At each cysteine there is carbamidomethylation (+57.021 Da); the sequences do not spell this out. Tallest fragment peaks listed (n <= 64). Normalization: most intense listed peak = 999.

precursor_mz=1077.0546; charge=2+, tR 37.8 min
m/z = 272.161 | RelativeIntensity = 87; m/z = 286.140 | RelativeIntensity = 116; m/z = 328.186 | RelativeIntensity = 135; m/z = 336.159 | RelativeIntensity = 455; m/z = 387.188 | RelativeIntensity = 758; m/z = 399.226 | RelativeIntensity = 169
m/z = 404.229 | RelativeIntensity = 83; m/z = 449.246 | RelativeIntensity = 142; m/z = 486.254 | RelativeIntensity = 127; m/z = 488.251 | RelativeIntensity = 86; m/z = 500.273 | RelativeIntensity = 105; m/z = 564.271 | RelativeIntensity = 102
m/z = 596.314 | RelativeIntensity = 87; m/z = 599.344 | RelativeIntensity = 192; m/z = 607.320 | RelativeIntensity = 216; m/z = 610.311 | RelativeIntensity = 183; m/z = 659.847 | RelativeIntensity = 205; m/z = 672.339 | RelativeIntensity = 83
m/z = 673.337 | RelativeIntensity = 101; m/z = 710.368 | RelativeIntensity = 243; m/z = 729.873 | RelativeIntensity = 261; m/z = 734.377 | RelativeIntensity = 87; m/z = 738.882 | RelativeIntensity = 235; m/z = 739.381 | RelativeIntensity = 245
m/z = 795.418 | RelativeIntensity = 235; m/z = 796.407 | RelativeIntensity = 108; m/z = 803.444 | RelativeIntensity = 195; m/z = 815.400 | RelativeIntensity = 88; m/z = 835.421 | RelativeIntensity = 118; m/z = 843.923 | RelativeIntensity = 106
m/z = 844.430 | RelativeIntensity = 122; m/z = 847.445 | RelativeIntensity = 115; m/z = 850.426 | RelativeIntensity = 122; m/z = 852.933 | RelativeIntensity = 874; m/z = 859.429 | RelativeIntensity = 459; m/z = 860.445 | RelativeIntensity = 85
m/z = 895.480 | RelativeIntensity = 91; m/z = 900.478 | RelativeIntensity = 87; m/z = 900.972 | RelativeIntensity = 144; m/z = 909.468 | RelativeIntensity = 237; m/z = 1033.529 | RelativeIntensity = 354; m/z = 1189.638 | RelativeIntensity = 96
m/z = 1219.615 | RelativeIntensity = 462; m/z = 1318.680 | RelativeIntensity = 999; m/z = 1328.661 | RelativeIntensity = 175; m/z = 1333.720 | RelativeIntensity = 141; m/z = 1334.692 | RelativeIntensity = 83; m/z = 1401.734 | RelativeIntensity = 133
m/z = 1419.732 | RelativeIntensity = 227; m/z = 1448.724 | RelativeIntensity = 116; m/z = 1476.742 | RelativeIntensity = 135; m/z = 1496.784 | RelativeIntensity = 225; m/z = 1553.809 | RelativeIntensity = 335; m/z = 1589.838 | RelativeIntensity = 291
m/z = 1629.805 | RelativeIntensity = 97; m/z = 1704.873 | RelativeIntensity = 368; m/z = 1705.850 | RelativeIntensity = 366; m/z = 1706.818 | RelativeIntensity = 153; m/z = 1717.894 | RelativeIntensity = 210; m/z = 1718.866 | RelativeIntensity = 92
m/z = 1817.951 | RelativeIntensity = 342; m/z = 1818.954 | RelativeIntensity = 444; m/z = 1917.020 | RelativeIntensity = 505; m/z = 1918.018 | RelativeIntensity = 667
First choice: LQVEHPVTEWVTGLDLVAM(ox) (almost certain)
Molecular formula: C97H153N23O30S | Theoretical neutral mass: 2152.0874 Da | Share of listed intensity explained: 73% | Bonds covered: 11 of 18 | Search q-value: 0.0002 | Specificity: one end was not made by the enzyme | Order not fixed by the main ion series: L1-H5, P6-V7, T8-E9, A18-M19
Marked peaks: 272.161 y3-CH4SO, 286.140 int(GLD), 328.186 int(DLV), 336.159 y3, 387.188 int(TGLD), 399.226 int(GLDL), 449.246 y4, 500.273 y5-CH4SO, 564.271 y5, 607.320 b5, 610.311 b10(2+), 659.847 b11(2+), 710.368 b12(2+), 729.873 b13-H2O(2+), 734.377 y7, 738.882 b13(2+), 739.381 b13(2+) 13C, 795.418 b14(2+), 803.444 b7, 835.421 y8, 843.923 b15-H2O(2+), 844.430 b15-NH3(2+), 852.933 b15(2+), 900.478 b16-H2O(2+), 900.972 b16-NH3(2+), 909.468 b16(2+), 1033.529 b9, 1219.615 b10, 1318.680 b11, 1401.734 b12-H2O, 1419.732 b12, 1476.742 b13, 1589.838 b14, 1704.873 b15, 1817.951 b16, 1818.954 b16 13C, 1917.020 b17, 1918.018 b17 13C

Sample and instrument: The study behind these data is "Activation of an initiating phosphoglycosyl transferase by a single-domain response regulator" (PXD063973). Species sampled: Myxococcus xanthus DK 1622. Experimental condition: strain: DK1622 background; material: cells. Proteins were cut into peptides with trypsin. Fragmentation: HCD; instrument: Orbitrap Exploris 480.